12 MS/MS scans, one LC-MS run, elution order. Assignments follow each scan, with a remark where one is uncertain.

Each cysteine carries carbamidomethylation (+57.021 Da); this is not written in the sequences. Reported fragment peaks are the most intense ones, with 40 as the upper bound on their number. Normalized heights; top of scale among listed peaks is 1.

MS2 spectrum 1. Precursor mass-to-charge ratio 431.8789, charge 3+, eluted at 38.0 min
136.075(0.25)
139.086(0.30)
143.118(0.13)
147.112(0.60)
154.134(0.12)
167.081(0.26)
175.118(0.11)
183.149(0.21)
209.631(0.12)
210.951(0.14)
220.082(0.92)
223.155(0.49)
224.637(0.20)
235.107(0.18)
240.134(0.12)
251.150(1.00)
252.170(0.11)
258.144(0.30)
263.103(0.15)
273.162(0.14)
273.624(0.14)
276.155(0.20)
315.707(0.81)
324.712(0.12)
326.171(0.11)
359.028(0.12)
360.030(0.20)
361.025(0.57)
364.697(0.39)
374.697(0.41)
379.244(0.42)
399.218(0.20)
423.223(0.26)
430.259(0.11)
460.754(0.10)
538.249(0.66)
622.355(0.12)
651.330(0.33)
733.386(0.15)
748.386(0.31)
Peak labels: 147.112: y1 +K; 276.155: y2 +E; 423.223: y3 +F; 538.249: y4 +D; 651.330: y5 +I; 326.171: y5++; 748.386: y6 +P; 374.697: y6++; 251.150: b2 +HI; 379.244: b3 +K; 273.624: b4++ +S[+79.9663]; 258.144: y2-H2O; 224.637: b4-H3PO4++; 273.162: b5-H3PO4++; 460.754: b8-H3PO4++; 223.155: a2; 399.218: precursor-H3PO4+++; 235.107: internal DF-CO; 263.103: internal DF
Proposed sequence: HIKS[+79.9663]PIDFEK
Assignment confidence: 99%

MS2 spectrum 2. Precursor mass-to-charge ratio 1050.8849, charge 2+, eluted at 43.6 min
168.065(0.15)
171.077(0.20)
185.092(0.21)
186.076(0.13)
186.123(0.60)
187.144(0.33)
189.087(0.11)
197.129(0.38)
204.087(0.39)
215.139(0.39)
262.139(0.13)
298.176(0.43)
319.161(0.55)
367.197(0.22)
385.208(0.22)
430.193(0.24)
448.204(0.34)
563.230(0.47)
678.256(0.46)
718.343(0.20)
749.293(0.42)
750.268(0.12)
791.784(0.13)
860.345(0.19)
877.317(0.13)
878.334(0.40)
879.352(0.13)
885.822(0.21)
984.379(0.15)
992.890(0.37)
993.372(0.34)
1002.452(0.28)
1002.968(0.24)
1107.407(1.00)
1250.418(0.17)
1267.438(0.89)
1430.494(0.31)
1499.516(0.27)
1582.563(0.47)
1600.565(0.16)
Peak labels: 262.139: y2 +KD; 319.161: y3 +G; 448.204: y4 +E; 563.230: y5 +D; 678.256: y6 +D; 749.293: y7 +A; 878.334: y8 +E; 993.372: y9 +D; 1107.407: y11 +GG; 1267.438: y12 +C; 1430.494: y13 +Y; 215.139: b2 +LT; 430.193: y4-H2O; 1250.418: y12-NH3; 1499.516: y14-H3PO4; 750.268: y14-H3PO4++; 1600.565: y15-H3PO4; 197.129: b2-H2O; 298.176: b3-H2O; 385.208: b4-H2O; 187.144: a2; 171.077: internal TS-H2O; 186.123: internal GK; 189.087: internal TS
Proposed sequence: LTTSTS[+79.9663]YCGGDEADDEGKD
Assignment confidence: 95%

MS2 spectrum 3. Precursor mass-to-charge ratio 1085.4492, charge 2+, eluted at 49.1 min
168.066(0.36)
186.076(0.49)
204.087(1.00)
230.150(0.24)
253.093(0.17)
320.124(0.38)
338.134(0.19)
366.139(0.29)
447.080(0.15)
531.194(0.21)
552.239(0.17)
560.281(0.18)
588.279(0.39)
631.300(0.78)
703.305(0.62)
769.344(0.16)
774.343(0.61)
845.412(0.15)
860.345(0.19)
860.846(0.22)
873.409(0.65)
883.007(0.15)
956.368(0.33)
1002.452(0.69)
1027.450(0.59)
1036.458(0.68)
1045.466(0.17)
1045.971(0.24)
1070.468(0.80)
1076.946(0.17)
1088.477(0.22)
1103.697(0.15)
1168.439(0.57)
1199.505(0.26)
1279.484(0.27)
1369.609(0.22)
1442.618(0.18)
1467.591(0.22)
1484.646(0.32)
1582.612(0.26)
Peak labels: 631.300: y5; 956.368: y8 +AS[+79.9663]S; 1168.439: y10 +PD; 1467.591: y13 +AVQ[+0.9840]; 1582.612: y14 +D; 860.345: y15++ +H; 338.134: b3 +SSY; 588.279: b5 +IH; 703.305: b6 +D; 774.343: b7 +A; 873.409: b8 +V; 1002.452: b9 +Q[+0.9840]; 1070.468: y10-H3PO4; 1199.505: y11-H3PO4; 1279.484: y11-H2O; 1369.609: y13-H3PO4; 1484.646: y14-H3PO4; 320.124: b3-H2O; 560.281: a5; 845.412: a8; 1036.458: precursor-H3PO4++; 1076.946: precursor-NH3++; 253.093: internal HD; 860.846: y15++ M+1
Proposed sequence: SSYIHDAVQ[+0.9840]PDAS[+79.9663]SPCQAR
Assignment confidence: 90%

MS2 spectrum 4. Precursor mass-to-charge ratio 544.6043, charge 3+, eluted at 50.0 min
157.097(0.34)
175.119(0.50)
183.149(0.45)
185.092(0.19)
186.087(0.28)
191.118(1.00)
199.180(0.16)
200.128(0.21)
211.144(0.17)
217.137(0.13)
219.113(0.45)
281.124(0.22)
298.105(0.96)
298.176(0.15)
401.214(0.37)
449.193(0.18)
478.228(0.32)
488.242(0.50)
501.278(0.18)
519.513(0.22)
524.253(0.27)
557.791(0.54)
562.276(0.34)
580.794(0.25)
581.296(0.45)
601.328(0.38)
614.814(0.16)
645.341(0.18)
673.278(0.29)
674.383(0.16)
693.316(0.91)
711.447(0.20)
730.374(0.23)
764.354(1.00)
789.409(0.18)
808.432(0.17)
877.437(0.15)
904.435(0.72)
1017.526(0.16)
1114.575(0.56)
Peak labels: 175.119: y1 +R; 401.214: y3 +PE; 488.242: y4 +S; 601.328: y5 +L; 730.374: y6 +E; 185.092: b2 +SP; 157.097: b3++ +K
Proposed sequence: SPKDESEKELSPER as its M+1 isotope
Assignment confidence: 99%

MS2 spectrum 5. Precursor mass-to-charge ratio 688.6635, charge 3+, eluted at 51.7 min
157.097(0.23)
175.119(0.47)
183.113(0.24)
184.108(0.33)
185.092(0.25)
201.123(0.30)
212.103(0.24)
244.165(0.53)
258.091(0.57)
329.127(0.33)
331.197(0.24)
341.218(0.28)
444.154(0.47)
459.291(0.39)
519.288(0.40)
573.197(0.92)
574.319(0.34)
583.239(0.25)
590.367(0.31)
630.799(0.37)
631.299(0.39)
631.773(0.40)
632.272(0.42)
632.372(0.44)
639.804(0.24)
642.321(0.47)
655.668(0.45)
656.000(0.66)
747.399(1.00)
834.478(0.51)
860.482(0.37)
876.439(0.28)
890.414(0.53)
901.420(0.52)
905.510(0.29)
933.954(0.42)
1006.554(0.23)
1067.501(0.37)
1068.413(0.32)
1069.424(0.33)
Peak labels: 244.165: y2 +PK; 331.197: y3 +S; 459.291: y4 +K; 574.319: y5 +D; 905.510: y8 +AFI; 1006.554: y9 +T; 157.097: y3-H2O++; 642.321: b6-H3PO4; 639.804: b12-H3PO4++; 655.668: precursor-H3PO4+++; 656.000: precursor-H3PO4+++ M+1
Proposed sequence: S[+79.9663]ERSSITSETAFIDKSPK as its M+1 isotope
Assignment confidence: 45%
Competing matches: SERSS[+79.9663]ITSETAFIDKSPK as its M+1 isotope (25%); SERS[+79.9663]SITSETAFIDKSPK as its M+1 isotope (15%); SERSSIT[+79.9663]SETAFIDKSPK as its M+1 isotope (5%)
The peaks do not settle the modification site.

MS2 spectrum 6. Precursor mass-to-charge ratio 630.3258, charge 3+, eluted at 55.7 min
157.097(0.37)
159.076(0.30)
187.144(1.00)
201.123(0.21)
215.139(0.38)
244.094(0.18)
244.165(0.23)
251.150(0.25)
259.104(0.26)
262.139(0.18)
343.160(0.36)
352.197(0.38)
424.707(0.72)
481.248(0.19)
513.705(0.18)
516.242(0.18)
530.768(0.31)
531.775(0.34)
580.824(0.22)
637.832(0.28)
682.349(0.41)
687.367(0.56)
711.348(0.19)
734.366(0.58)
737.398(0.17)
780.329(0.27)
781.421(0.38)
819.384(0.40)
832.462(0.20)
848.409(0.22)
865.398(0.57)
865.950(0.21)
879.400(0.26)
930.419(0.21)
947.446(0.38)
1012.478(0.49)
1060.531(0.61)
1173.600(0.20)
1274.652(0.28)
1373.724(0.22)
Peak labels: 262.139: y2 +DK; 819.384: y7; 947.446: y8 +Q; 1060.531: y9 +L; 530.768: y9++; 1173.600: y10 +I; 1274.652: y11 +T; 637.832: y11++; 1373.724: y12 +V; 687.367: y12++; 865.950: y16++; 159.076: b2 +GT; 516.242: b6; 930.419: y8-NH3; 259.104: internal GSN
Proposed sequence: GTGSNVVTILQNEKGEDK
Assignment confidence: 90%

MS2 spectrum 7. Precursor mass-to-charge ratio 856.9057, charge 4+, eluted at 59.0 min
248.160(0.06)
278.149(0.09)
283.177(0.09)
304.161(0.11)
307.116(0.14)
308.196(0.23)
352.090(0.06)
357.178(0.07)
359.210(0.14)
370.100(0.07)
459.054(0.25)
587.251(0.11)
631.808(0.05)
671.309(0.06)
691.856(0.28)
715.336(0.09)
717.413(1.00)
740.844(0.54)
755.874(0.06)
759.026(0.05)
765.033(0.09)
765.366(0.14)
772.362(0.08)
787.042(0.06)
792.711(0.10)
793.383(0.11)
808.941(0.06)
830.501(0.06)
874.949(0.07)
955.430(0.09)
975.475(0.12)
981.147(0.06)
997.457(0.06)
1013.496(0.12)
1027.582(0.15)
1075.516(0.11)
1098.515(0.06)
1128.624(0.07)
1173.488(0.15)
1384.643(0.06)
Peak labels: 248.160: y2 +TK; 717.413: y7; 359.210: y7++; 830.501: y8 +L; 370.100: b3 +TST[+79.9663]; 1027.582: y10-H2O; 1128.624: y11-H2O; 352.090: b3-H2O; 793.383: b8-H3PO4; 357.178: internal DQL
Proposed sequence: TST[+79.9663]PPVNNTDQLSSHPASSYNTNTLPTASITK
Assignment confidence: 30%
Competing matches: TS[+79.9663]TPPVNNTDQLSSHPASSYNTNTLPTASITK (15%); T[+79.9663]STPPVNNTDQLSSHPASSYNTNTLPTASITK (10%)
The peaks do not settle the modification site.

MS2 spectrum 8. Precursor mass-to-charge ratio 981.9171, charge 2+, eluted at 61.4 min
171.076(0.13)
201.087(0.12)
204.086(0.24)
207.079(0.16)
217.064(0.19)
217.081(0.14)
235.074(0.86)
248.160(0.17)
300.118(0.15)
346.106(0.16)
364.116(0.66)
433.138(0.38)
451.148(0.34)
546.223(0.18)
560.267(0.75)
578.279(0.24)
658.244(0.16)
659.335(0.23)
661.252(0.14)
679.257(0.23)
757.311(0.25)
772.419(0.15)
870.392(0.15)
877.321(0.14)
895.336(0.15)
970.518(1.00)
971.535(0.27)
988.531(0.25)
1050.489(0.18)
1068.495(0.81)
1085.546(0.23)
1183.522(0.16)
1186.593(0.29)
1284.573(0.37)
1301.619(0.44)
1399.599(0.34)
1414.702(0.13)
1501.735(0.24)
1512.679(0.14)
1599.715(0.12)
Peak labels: 248.160: y2 +TK; 578.279: y5 +N[+0.9840]SQ; 1068.495: y9; 1183.522: y10 +D; 1284.573: y11 +T; 1399.599: y12 +D; 1512.679: y13 +L; 1599.715: y14 +S; 235.074: b2 +M[+15.9949]S; 364.116: b3 +E; 451.148: b4 +S; 679.257: b6 +LD; 895.336: b8 +TD; 560.267: y5-H2O; 659.335: y6-H2O; 772.419: y7-H2O; 970.518: y9-H3PO4; 1050.489: y9-H2O; 1085.546: y10-H3PO4; 1186.593: y11-H3PO4; 1301.619: y12-H3PO4; 1414.702: y13-H3PO4; 1501.735: y14-H3PO4; 171.076: b2-CH4SO; 217.064: b2-H2O; 300.118: b3-CH4SO; 346.106: b3-H2O; 433.138: b4-H2O; 546.223: b5-H2O; 661.252: b6-H2O; 877.321: b8-H2O; 207.079: a2; 217.081: internal SE
Proposed sequence: M[+15.9949]SESLDTDPT[+79.9663]LVN[+0.9840]SQTK
Assignment confidence: 60%
Competing matches: M[+15.9949]SESLDTDPT[+79.9663]LVNSQ[+0.9840]TK (15%)

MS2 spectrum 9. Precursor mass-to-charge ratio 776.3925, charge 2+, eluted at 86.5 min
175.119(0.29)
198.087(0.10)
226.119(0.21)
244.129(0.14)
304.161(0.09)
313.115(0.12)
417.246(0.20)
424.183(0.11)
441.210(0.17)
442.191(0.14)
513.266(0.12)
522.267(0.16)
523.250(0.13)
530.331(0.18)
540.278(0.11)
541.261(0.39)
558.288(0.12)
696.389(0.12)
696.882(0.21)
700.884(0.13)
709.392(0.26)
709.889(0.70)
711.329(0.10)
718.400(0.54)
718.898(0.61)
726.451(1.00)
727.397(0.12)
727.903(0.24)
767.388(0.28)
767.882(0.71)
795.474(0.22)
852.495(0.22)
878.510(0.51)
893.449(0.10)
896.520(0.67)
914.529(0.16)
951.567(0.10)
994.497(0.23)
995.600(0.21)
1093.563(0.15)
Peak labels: 175.119: y1 +R; 304.161: y2 +E; 417.246: y3 +L; 530.331: y4 +L; 726.451: y6 +PV; 893.449: y7 +S[+79.9663]; 994.497: y8 +T; 1093.563: y9 +V; 558.288: b5; 795.474: y7-H3PO4; 896.520: y8-H3PO4; 198.087: b2-H2O; 313.115: b3-H2O; 441.210: b4-H2O; 442.191: b4-NH3; 540.278: b5-H2O; 541.261: b5-NH3; 727.397: precursor-H3PO4++; 767.388: precursor-H2O++; 767.882: precursor-NH3++; 244.129: internal DK
Proposed sequence: QSDKVTS[+79.9663]PVLLER
Assignment confidence: 99%

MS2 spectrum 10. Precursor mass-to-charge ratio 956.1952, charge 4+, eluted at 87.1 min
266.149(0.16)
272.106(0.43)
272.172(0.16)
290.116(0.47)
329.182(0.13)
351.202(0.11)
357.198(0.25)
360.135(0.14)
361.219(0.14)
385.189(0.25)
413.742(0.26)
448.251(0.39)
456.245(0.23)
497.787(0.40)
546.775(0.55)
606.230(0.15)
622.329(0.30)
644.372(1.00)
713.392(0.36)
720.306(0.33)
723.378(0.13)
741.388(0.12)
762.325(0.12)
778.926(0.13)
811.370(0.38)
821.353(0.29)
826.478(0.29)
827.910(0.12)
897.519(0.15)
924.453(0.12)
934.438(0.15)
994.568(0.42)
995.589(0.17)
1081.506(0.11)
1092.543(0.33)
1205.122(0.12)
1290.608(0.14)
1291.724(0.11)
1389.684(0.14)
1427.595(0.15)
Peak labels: 361.219: y3 +SVR; 448.251: y4 +S; 644.372: y6 +PV; 811.370: y7 +S[+79.9663]; 924.453: y8 +I; 1092.543: y10 +PA; 546.775: y10++; 290.116: b3 +AMS; 762.325: b7; 713.392: y7-H3PO4; 357.198: y7-H3PO4++; 826.478: y8-H3PO4; 413.742: y8-H3PO4++; 897.519: y9-H3PO4; 994.568: y10-H3PO4; 497.787: y10-H3PO4++; 1290.608: y12-H3PO4; 1389.684: y13-H3PO4; 272.106: b3-H2O; 385.189: b4-H2O; 329.182: internal SLQ; 360.135: internal QCA; 456.245: internal PTEK
Proposed sequence: AMSLQCAPTEKPLSDTIKS[+79.9663]PVVS[+79.9663]EPAIS[+79.9663]PVSSVR
Assignment confidence: 45%
Competing matches: AMSLQCAPTEKPLS[+79.9663]DTIKSPVVS[+79.9663]EPAIS[+79.9663]PVSSVR (10%); AMSLQCAPTEKPLSDT[+79.9663]IKSPVVS[+79.9663]EPAIS[+79.9663]PVSSVR (5%); AMSLQCAPT[+79.9663]EKPLSDTIKSPVVS[+79.9663]EPAIS[+79.9663]PVSSVR (5%)
The peaks do not settle the modification site.

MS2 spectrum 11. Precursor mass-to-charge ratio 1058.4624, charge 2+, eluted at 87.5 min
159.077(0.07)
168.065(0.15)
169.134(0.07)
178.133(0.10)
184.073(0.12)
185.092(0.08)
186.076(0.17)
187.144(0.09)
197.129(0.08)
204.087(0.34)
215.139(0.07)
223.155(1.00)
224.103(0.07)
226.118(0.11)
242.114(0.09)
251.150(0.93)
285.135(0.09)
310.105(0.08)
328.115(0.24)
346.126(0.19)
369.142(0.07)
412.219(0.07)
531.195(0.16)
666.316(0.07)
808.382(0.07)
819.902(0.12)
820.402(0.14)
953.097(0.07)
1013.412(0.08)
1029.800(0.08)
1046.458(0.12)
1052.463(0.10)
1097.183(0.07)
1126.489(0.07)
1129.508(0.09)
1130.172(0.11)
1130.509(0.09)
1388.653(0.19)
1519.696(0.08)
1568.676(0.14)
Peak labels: 1013.412: y9; 1126.489: y10 +I; 159.077: a2
Proposed sequence: GEVNAADAFDIGSFDEDDTK
Assignment confidence: 60%
Competing matches: VSQAAAELQQYCM[+15.9949]QNACK (5%)
More than one sequence is compatible with the scan.

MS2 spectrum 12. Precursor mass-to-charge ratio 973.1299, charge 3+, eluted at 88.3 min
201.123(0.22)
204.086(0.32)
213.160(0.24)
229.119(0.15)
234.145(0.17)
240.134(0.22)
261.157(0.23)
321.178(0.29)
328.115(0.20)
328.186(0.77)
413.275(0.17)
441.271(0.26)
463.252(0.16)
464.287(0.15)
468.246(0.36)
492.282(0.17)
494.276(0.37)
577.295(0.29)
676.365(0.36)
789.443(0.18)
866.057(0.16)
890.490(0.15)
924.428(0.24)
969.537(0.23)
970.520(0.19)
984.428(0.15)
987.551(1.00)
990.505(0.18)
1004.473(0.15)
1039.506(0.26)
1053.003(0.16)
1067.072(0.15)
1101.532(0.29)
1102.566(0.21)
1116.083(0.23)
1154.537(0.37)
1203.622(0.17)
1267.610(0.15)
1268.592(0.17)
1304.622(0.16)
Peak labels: 463.252: y4; 577.295: y5 +N; 676.365: y6 +V; 789.443: y7 +L; 890.490: y8 +T; 987.551: y9 +P; 494.276: y9++; 1203.622: y11 +TD; 213.160: b2 +LV; 328.186: b3 +D; 441.271: b4 +I; 1102.566: b9; 969.537: y9-H2O; 970.520: y9-NH3; 924.428: y17-H3PO4++; 1053.003: y19-H3PO4++; 413.275: a4; 201.123: internal DI-CO; 229.119: internal DI
Proposed sequence: LVDIICEKMSES[+79.9663]LDTDPTLVNSQTK as its M+1 isotope
Assignment confidence: 60%
Competing matches: LVDIICEKMS[+79.9663]ESLDTDPTLVNSQTK as its M+1 isotope (40%)
The peaks do not settle the modification site.

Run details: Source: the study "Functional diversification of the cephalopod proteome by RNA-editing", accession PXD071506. The study covers Homo sapiens and Doryteuthis pealeii. Multi-protease digestion for abundance proteomics, phosphopeptide enrichment, and solvent-shift protein stability assays; LC-MS/MS on an Orbitrap Exploris 480. Proteolysis: trypsin. For these measurements the instrument was Orbitrap Exploris 480 and fragmentation was done by HCD.